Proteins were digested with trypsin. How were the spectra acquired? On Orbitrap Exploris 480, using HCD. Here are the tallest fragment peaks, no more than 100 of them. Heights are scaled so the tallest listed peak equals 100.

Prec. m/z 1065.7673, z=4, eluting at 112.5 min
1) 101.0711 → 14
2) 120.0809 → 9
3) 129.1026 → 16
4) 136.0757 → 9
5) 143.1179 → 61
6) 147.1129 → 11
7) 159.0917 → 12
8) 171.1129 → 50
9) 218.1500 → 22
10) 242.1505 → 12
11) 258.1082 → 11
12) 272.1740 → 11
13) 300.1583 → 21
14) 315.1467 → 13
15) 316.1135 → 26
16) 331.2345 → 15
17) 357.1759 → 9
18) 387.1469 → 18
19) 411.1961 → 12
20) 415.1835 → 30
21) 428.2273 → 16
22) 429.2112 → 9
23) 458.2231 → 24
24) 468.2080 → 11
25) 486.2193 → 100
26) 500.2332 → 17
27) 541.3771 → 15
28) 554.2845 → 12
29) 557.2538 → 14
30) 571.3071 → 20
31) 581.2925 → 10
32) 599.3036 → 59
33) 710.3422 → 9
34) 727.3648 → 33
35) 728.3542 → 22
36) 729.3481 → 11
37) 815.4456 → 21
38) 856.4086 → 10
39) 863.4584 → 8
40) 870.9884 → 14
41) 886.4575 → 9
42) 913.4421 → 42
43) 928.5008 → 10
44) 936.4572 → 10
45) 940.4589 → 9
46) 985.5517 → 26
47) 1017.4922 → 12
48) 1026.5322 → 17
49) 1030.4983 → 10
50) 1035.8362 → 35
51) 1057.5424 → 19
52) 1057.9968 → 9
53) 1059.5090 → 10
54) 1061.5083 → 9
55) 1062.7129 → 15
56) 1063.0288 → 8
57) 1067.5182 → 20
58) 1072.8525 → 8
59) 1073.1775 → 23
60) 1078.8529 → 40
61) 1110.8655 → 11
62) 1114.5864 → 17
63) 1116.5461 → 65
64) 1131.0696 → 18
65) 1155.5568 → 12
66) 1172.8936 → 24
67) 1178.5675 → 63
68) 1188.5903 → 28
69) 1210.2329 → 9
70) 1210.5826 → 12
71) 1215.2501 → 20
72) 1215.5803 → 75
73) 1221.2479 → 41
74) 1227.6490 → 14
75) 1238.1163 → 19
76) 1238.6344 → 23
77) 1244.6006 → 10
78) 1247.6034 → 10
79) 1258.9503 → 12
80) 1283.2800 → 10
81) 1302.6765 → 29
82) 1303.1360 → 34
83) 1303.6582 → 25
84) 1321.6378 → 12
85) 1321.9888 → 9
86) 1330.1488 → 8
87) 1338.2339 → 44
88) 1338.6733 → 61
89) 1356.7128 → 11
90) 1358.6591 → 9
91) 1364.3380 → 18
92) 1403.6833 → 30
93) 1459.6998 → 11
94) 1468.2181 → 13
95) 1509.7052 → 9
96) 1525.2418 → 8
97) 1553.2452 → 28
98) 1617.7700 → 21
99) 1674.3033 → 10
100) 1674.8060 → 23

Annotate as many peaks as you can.
y1: 147.1129
y2: 218.1500
y3: 331.2345
y5: 541.3771
y7: 815.4456
y9: 985.5517
y10: 1114.5864
y12: 1356.7128
y15++: 870.9884
y16++: 928.5008
y19++: 1131.0696
y20++: 1188.5903
y21++: 1238.1163
y24++: 1403.6833
y27++: 1553.2452
y27+++: 1035.8362
y28++: 1617.7700
y28+++: 1078.8529
y29++: 1674.3033
y29+++: 1116.5461
y30+++: 1178.5675
y31+++: 1221.2479
y32+++: 1258.9503
b2: 171.1129
b3: 300.1583
b4: 415.1835
b5: 486.2193
b6: 599.3036
b7: 727.3648
b8: 913.4421
b9: 1026.5322
b10: 1155.5568
y1-H2O: 129.1026
y18-H2O++: 1057.5424
b5-H2O: 468.2080
b6-H2O: 581.2925
b7-NH3: 710.3422
a2: 143.1179
a5: 458.2231
a6: 571.3071
precursor-NH3++++: 1061.5083
int(IQ): 242.1505
int(QW): 315.1467
int(EDA): 316.1135
int(IQW): 428.2273
int(WLE): 429.2112
Imm-Q: 101.0711
Imm-F: 120.0809
Imm-W: 159.0917
y29++ isotope: 1674.8060

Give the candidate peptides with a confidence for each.
AVEDAIQWLEGNQMAEVDEFEDKQKELEGIC[Carbamidomethyl]NPIIAK
Reliability: high
Competing matches: none close

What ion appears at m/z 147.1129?
What appears at m/z 147.1129 is y1, namely the last residue (K), charge 1+.

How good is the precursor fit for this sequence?
Referenced to the computed m/z of 1065.7673, the error is 0.0 ppm.

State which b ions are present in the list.
b2, b3, b4, b5, b6, b7, b8, b9 and b10.

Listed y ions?
y1, y2, y3, y5, y7, y9, y10, y12, y15, y16, y19, y20, y21, y24, y27, y28, y29, y30, y31 and y32.